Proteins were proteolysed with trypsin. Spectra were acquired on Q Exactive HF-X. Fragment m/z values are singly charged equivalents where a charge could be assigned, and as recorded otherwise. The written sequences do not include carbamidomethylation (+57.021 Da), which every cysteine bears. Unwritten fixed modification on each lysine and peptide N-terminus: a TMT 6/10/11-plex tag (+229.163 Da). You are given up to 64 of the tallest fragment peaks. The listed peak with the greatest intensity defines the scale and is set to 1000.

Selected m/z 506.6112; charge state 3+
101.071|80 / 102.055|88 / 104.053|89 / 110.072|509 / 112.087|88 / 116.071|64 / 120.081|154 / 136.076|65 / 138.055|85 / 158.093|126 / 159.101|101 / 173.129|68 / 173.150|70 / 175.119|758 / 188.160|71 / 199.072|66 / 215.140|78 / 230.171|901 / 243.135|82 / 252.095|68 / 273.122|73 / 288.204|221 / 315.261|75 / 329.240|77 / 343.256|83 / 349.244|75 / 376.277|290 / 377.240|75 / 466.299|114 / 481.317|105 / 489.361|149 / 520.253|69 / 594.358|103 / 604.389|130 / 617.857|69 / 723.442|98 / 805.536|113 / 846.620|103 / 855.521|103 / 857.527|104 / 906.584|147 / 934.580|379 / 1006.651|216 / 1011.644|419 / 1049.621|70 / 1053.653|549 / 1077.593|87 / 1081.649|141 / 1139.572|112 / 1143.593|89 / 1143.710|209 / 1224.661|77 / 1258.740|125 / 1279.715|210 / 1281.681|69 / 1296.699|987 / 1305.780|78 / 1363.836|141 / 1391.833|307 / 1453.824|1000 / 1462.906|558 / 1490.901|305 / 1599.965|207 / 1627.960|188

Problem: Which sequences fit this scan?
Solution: FAKEFM[Oxidation]DR (confident, 99%)

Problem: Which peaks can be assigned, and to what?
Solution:
mz,ion
230.171,tag ion
175.119,y1
1053.653,a5
934.580,b4
1279.715,b7-CH4SO
120.081,imm F
906.584,a4
1081.649,b5
158.093,y1-NH3
805.536,b3
104.053,imm M
112.087,imm R-NH3
102.055,imm E
1077.593,y7-CH4SO
349.244,a1
377.240,b1
273.122,y2-NH3
520.253,y4-CH4SO

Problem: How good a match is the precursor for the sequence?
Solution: Against the calculated m/z of 506.6111, the error is +0.3 ppm.

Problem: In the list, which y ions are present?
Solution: y1.